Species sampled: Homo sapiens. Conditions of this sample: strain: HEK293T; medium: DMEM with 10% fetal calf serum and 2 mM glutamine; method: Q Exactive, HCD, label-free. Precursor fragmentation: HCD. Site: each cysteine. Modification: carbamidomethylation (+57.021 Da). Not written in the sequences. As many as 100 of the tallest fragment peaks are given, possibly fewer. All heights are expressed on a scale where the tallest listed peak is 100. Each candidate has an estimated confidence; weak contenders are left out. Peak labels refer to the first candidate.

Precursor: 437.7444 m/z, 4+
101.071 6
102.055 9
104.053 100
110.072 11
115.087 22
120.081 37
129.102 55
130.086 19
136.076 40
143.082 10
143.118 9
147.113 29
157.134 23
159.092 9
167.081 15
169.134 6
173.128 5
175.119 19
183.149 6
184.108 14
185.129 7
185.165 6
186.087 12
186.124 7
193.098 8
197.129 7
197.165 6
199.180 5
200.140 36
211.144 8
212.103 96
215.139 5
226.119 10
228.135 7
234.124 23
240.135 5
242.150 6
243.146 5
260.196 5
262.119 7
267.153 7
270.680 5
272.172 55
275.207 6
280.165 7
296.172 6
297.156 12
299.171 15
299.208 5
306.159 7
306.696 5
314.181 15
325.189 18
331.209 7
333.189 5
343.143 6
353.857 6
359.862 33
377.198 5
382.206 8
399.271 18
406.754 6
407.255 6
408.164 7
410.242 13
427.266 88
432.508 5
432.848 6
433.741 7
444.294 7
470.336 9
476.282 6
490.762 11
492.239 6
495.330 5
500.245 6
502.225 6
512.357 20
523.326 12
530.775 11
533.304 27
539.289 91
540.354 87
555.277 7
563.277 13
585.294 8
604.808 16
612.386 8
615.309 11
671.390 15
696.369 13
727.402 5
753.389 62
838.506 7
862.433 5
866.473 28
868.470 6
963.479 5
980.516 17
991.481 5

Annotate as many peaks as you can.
{"147.113": "y1", "275.207": "y2", "476.282": "y4", "533.304": "y5", "267.153": "y5^2", "696.369": "y6", "753.389": "y7", "377.198": "y7^2", "866.473": "y8", "433.741": "y8^2", "980.516": "y9", "490.762": "y9^2", "539.289": "y10^2", "359.862": "y10^3", "604.808": "y11^2", "186.124": "b2", "314.181": "b3", "427.266": "b4", "540.354": "b5", "270.680": "b5^2", "671.390": "b6", "129.102": "y1-H2O", "130.086": "y1-NH3", "530.775": "y10-NH3^2", "296.172": "b3-H2O", "297.156": "b3-NH3", "410.242": "b4-NH3", "523.326": "b5-NH3", "399.271": "a4", "512.357": "a5", "184.108": "internal PN-CO", "186.087": "internal GQ", "200.140": "internal NI-CO", "212.103": "internal PN", "228.135": "internal NI", "242.150": "internal QI", "243.146": "internal NK", "299.171": "internal GQI", "325.189": "internal PNI", "343.143": "internal MPN", "382.206": "internal PNIG", "101.071": "imm. Q", "104.053": "imm. M", "136.076": "imm. Y"}

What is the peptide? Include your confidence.
KGQILMPNIGYGSNKK 99%

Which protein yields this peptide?
Large ribosomal subunit protein eL32 (RPL32, P62910), residues 50 to 65.

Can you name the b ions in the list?
b2, b3, b4, b5 and b6.

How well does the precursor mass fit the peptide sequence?
Error in ppm: +2.0 (calculated m/z 437.7435).

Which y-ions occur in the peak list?
y1, y2, y4, y5, y6, y7, y8, y9, y10 and y11.